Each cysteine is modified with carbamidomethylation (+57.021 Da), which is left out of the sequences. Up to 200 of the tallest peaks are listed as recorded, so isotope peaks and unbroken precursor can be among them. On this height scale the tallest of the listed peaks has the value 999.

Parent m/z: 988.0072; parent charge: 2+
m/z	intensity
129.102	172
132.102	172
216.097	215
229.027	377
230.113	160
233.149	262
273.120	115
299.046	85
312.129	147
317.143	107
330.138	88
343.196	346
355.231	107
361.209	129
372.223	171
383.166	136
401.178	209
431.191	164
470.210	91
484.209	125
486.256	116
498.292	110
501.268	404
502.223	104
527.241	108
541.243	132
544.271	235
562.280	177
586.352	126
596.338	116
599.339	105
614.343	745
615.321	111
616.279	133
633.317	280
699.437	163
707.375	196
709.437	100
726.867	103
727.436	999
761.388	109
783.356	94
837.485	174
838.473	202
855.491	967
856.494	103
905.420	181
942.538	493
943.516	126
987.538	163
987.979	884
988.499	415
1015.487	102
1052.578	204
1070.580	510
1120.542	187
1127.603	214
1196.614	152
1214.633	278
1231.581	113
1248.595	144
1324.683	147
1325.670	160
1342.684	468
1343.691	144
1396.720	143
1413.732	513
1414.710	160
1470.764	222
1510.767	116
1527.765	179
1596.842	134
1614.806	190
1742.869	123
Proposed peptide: KTAAELLQSQGSQAGGSQTL (confidence 99%)
Mods: none
Formula: C81H139N25O32
Matched intensity: 75%
Bonds covered: 16 of 19
From protein: Septin-6 (SEPTIN6, Q14141)
Precursor neutral mass: 1974.000 Da
Fragment matches:
132.10  y1+ +L
233.15  y2+ +T
361.21  y3+ +Q
562.28  y6+ +GGS
633.32  y7+ +A
761.39  y8+ +Q
905.42  y10+ +GS
1120.54  y12+ +SQ
1248.60  y13+ +Q
372.22  b4+
501.27  b5+ +E
614.34  b6+ +L
727.44  b7+ +L
855.49  b8+ +Q
942.54  b9+ +S
1070.58  b10+ +Q
1127.60  b11+ +G
1214.63  b12+ +S
1342.68  b13+ +Q
1413.73  b14+ +A
707.38  b14++
1470.76  b15+ +G
1527.77  b16+ +G
1614.81  b17+ +S
1742.87  b18+ +Q
343.20  y3-H2O+
544.27  y6-H2O+
615.32  y7-H2O+
1015.49  y11-H2O+
596.34  b6-H2O+
709.44  b7-H2O+
837.49  b8-H2O+
838.47  b8-NH3+
1052.58  b10-H2O+
1196.61  b12-H2O+
1324.68  b13-H2O+
1325.67  b13-NH3+
1396.72  b14-NH3+
726.87  b15-H2O++
1510.77  b16-NH3+
586.35  a6+
699.44  a7+
216.10  internal-QS
230.11  internal-QT
273.12  internal-SQG
317.14  internal-SQT
330.14  internal-GGSQ
355.23  internal-LLQ
401.18  internal-QSQG
856.49  b8+ M+1
1343.69  b13+ M+1

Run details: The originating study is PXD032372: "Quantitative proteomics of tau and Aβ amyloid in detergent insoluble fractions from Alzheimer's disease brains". Biological source: Homo sapiens. The sample: material: frontal cortex; clinical group: Alzheimer's disease. Peptides were generated by digestion with Lys-N. Measured on Orbitrap Eclipse (HCD).